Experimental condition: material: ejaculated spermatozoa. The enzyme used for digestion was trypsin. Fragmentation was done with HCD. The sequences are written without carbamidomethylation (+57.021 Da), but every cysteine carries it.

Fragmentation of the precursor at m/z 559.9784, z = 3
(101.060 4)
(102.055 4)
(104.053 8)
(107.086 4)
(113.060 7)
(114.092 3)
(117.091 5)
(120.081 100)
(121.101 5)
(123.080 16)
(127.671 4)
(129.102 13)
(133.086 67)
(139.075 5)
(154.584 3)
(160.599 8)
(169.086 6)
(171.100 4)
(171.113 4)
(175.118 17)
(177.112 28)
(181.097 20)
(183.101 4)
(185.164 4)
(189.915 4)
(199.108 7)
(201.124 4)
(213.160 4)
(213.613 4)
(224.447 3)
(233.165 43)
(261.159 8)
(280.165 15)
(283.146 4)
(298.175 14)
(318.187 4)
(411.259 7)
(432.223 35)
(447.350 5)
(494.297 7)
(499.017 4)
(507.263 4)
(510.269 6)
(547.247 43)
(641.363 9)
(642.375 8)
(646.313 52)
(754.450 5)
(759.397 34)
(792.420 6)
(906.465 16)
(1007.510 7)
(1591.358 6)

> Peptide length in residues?
It has 14 residues.

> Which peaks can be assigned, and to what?
102.055 -> imm E, 120.081 -> imm F, 171.113 -> int(PT-CO), 175.118 -> y1+, 181.097 -> int(PT-H2O), 185.164 -> int(VL-CO), 199.108 -> int(PT), 201.124 -> int(TV), 213.160 -> int(VL), 233.165 -> a2+, 261.159 -> b2+, 280.165 -> int(PTV-H2O), 298.175 -> int(PTV), 411.259 -> int(PTVL), 432.223 -> y3+, 547.247 -> y4+, 646.313 -> y5+, 754.450 -> b7-H2O+, 759.397 -> y6+, 906.465 -> y7+, 1007.510 -> y8+

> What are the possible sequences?
IFPTVLTFLVDQER, probability 0.99

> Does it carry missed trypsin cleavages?
There are none.

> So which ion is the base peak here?
m/z 120.081 is identified as imm F, representing the immonium ion of phenylalanine.

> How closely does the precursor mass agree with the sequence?
With a calculated m/z of 559.9785, the error comes to -0.2 ppm.